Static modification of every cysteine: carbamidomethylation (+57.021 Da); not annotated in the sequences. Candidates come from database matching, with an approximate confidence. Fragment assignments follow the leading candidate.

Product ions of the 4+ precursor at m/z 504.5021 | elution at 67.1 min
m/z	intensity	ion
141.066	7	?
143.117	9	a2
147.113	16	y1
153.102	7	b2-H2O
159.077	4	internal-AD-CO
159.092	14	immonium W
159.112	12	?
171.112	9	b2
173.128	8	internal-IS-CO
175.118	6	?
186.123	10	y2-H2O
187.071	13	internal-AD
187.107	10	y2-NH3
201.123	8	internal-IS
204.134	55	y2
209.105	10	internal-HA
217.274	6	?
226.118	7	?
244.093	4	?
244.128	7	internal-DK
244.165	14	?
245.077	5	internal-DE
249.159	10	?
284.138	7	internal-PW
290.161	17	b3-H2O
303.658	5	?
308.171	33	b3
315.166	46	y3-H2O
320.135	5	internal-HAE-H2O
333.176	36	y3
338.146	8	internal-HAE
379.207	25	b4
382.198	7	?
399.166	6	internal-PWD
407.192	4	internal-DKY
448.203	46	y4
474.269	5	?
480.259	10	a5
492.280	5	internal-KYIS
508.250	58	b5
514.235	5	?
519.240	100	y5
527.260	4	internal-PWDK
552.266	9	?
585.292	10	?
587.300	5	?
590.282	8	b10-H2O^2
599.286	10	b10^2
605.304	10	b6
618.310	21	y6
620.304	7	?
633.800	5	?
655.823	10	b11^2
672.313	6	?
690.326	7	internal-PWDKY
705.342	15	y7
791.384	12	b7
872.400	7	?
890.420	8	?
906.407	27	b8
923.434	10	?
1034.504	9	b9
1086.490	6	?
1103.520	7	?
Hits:
1. GLHAEPWDKYISVADEGK - 0.99
Modifications: none | Elemental formula: C91H135N23O29 | Calculated monoisotopic mass: 2013.9796 Da | Precursor error: -0.2 ppm | Bond coverage: 16 of 17 | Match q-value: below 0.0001 | Neutral mass: 2013.979 Da | Stretches of unproven order: G1-L2

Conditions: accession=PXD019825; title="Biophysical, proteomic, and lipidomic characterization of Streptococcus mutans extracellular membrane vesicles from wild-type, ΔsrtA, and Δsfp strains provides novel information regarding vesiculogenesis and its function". The biological material was derived from Streptococcus mutans serotype C. Recorded for this sample: material: cytoplasmic membrane; medium: Terleckyj defined medium; genotype: wild type. Proteins were digested with trypsin. Mass spectrometer: Q Exactive HF.